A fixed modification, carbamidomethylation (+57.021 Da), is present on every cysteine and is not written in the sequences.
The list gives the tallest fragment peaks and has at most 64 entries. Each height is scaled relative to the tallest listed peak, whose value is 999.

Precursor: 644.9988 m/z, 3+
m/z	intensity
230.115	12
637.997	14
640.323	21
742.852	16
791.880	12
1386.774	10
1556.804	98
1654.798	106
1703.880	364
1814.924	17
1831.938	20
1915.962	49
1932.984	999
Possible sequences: {"TQFGDK[Lactyl]IHNFGVIQEK": "very low, 30%", "TQFGDKIHNFGVIQEK[Lactyl]": "very low, 5%", "something else": "moderate, 65%"}
Fragment ions (first sequence):
230.115,b2
1556.804,y13
1703.880,y14
1814.924,y15-NH3
1831.938,y15
1932.984,parent

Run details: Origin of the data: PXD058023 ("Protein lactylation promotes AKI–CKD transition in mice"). Sample from Mus musculus. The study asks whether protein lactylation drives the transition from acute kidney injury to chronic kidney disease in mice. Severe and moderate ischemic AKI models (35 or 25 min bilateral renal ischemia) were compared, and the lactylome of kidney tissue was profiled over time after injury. Peptides were produced with trypsin as the protease. Tandem mass spectra were obtained on timsTOF Pro. Fragment m/z values are singly charged equivalents where a charge could be assigned, and as recorded otherwise.